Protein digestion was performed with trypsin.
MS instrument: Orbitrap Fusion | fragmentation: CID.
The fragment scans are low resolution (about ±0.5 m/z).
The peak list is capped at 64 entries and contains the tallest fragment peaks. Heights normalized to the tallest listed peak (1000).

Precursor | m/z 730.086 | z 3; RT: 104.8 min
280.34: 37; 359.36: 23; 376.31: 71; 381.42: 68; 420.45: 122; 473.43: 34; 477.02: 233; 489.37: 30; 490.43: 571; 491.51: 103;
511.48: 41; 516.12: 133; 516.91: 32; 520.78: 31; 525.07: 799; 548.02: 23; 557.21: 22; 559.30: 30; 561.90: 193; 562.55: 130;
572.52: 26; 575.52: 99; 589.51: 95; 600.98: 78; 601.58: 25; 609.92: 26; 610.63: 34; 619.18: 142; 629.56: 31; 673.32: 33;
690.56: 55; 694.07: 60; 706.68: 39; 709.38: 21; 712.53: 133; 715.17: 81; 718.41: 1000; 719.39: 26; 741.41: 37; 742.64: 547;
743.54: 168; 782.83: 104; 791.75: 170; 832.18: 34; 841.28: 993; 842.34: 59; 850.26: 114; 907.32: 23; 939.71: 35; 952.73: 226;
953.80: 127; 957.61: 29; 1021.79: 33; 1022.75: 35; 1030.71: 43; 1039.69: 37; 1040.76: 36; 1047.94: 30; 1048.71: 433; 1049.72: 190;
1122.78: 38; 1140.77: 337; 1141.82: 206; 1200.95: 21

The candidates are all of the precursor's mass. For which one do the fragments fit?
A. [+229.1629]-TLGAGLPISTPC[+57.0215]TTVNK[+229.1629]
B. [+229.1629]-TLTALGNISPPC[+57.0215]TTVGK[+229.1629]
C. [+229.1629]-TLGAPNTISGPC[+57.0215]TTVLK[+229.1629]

Answer: A
b and y ion matches: 15 for A, 1 for B and 5 for C.

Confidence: 99%
Peak assignments:
359.36: y1-NH3
376.31: y1
420.45: b7++
477.02: b8++
490.43: y2
491.51: y2 iso1
511.48: b9-H2O++
525.07: y7++
561.90: b10-H2O++
575.52: y8++
589.51: y3
619.18: y9++
629.56: b5
690.56: y4
715.17: y11-H2O++
742.64: b6
743.54: b6 iso1
791.75: b14-H2O++ or y5
841.28: b15-H2O++
850.26: b15++
952.73: b8
953.80: b8 iso1
1021.79: b9-H2O
1030.71: y7-H2O
1039.69: b9
1048.71: y7
1049.72: y7 iso1
1122.78: b10-H2O
1140.77: b10
1141.82: b10 iso1